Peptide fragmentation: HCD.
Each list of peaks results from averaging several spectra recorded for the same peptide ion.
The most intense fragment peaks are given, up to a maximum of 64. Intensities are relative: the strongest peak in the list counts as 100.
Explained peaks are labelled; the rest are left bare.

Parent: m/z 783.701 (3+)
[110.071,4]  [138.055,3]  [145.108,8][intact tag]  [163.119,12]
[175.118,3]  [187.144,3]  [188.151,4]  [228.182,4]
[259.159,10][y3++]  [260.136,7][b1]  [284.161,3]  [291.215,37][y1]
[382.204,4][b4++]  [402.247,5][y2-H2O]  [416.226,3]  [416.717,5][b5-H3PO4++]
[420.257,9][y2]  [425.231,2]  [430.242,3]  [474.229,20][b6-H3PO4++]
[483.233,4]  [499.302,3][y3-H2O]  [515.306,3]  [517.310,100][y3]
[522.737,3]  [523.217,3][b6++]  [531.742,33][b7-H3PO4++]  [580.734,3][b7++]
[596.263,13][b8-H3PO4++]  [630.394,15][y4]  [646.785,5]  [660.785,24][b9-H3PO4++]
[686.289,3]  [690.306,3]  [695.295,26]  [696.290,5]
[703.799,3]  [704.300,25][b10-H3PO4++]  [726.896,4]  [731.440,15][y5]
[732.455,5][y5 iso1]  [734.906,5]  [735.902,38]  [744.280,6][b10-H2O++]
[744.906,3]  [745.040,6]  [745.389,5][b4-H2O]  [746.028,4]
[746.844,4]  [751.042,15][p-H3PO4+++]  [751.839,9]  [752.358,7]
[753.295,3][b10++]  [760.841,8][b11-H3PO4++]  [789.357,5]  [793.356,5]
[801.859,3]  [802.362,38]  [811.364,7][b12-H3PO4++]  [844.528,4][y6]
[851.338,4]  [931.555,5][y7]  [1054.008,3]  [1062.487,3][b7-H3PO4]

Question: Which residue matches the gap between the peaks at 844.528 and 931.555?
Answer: gap=87.027; residue=serine (S); residue mass=87.032

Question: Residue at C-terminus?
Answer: Residue: lysine (K).

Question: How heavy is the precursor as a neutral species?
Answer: 2348.081 Da, which is the difference m/z − 1.00728 multiplied by 3.

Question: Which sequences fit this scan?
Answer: (itraq4)-DC(cam)AK(itraq4)S(ph)DDEESLTLPEK(itraq4)
How sure: 99%

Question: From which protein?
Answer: Nuclear factor NF-kappa-B p105 subunit (Nfkb1, P25799), residues 443 to 458.

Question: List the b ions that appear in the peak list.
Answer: b1, b4, b6, b7 and b10.